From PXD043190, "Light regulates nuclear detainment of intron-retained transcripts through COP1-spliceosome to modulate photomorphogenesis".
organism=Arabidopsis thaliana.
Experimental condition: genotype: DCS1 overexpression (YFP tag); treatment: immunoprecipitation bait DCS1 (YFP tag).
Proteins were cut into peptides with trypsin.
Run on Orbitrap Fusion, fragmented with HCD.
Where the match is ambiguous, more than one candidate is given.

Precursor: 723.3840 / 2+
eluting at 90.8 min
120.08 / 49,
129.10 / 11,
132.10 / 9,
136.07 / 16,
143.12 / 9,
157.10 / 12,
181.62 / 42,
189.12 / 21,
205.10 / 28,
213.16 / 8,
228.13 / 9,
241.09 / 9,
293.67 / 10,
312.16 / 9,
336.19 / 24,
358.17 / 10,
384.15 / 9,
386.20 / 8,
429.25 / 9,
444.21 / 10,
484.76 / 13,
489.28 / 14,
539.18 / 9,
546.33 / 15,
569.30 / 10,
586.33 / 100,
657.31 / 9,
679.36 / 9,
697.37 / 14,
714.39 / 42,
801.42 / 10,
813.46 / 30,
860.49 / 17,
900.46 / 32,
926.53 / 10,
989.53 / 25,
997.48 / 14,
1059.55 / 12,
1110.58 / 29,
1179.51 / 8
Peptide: VGGSGVEAKDPIFGL
How sure: 99%
Monoisotopic mass: 1444.7562 Da
Precursor mass error: -1.9 ppm
Intensity explained: 34%
Bonds covered: 8 of 14
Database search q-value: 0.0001
Observed mass: 1444.753 Da
Peptide ends: one end was not made by the enzyme
Peak labels:
120.08 / 49 immonium F,
129.10 / 11 a_2,
132.10 / 9 y_1,
136.07 / 16 ?,
143.12 / 9 ?,
157.10 / 12 b_2,
181.62 / 42 ?,
189.12 / 21 y_2,
205.10 / 28 FG internal,
213.16 / 8 ?,
228.13 / 9 ?,
241.09 / 9 ?,
293.67 / 10 ?,
312.16 / 9 ?,
336.19 / 24 y_3,
358.17 / 10 b_5,
384.15 / 9 ?,
386.20 / 8 ?,
429.25 / 9 ?,
444.21 / 10 ?,
484.76 / 13 ?,
489.28 / 14 ?,
539.18 / 9 ?,
546.33 / 15 y_5,
569.30 / 10 ?,
586.33 / 100 ?,
657.31 / 9 ?,
679.36 / 9 ?,
697.37 / 14 ?,
714.39 / 42 ?,
801.42 / 10 ?,
813.46 / 30 ?,
860.49 / 17 y_8,
900.46 / 32 ?,
926.53 / 10 ?,
989.53 / 25 y_9,
997.48 / 14 ?,
1059.55 / 12 ?,
1110.58 / 29 b_12,
1179.51 / 8 ?